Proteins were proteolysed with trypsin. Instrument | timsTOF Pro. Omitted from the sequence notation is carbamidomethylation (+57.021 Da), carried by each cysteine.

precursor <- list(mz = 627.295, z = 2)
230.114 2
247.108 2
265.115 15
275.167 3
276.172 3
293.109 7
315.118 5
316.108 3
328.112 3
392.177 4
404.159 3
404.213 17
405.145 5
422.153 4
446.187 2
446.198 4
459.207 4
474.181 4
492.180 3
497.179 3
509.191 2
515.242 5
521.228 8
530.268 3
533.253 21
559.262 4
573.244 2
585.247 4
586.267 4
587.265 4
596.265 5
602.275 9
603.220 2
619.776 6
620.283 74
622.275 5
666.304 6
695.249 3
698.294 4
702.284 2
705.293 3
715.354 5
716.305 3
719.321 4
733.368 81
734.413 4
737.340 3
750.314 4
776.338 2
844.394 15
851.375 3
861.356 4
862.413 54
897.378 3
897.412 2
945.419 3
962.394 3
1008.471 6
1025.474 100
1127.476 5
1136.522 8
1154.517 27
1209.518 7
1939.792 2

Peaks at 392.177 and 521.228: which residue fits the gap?
The difference is 129.051, which corresponds to glutamate (E), residue mass 129.043.

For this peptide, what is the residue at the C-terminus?
K, that is, lysine.

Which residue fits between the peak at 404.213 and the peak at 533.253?
That is a gap of 129.040, so it matches glutamate (E) (residue mass 129.043).

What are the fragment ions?
internal EY-CO (265.12), y3 (275.17), internal EY (293.11), b3 (392.18), y4 (404.21), internal EYE (422.15), internal ELSE (459.21), y5-H2O (515.24), b4 (521.23), y5 (533.25), y6-H2O (602.28), y6 (620.28), y7-H2O (715.35), y7 (733.37), y8-H2O (844.39), y8 (862.41), y9 (1025.47), y10-H2O (1136.52), y10 (1154.52)

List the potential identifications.
VEYELSEEGAK
Chance of being right: 0.99
Other candidates: none

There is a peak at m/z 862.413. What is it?
Ion y8 is the peak at m/z 862.413: the last 8 residues (ELSEEGAK), charge 1+.

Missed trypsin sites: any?
There are none.

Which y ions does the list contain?
y3, y4, y5, y6, y7, y8, y9 and y10.

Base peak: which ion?
mz=1025.474; ion=y9; description=the last 9 residues (YELSEEGAK), charge 1+